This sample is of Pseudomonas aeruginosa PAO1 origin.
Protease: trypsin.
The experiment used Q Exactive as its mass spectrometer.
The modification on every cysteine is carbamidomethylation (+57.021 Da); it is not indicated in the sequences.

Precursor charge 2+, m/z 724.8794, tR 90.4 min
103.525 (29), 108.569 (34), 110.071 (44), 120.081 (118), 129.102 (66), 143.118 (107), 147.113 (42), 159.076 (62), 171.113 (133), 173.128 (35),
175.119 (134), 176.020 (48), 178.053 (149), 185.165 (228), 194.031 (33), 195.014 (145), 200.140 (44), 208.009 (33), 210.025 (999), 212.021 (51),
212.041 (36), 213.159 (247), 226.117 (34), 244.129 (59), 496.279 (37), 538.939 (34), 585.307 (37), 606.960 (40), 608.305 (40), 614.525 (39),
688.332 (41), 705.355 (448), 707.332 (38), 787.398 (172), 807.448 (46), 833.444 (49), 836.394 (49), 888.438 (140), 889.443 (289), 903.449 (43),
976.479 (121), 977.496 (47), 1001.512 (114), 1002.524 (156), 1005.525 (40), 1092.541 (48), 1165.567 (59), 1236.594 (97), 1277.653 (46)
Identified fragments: y1 (147.113), y5 (608.305), y6 (705.355), y7 (836.394), y10 (1165.567), y11 (1236.594), b2 (213.159), y1-H2O (129.102), y2-NH3 (244.129), y6-NH3 (688.332), a2 (185.165)
Peptide: VLASLEMPPSYNK - very high, 99%
PTMs: none
Molecular formula: C65H105N15O20S
Calculated monoisotopic mass: 1447.7381 Da
Intensity explained: 27%
Bonds covered: 6 of 12
Protein match: Transcriptional regulator FleQ (fleQ, G3XCV0)
Location: 101-113
Taxon: Pseudomonas aeruginosa
Observed mass: 1447.744 Da
Order not shown by the fragments: V1-L2, S4-E6, P9-N12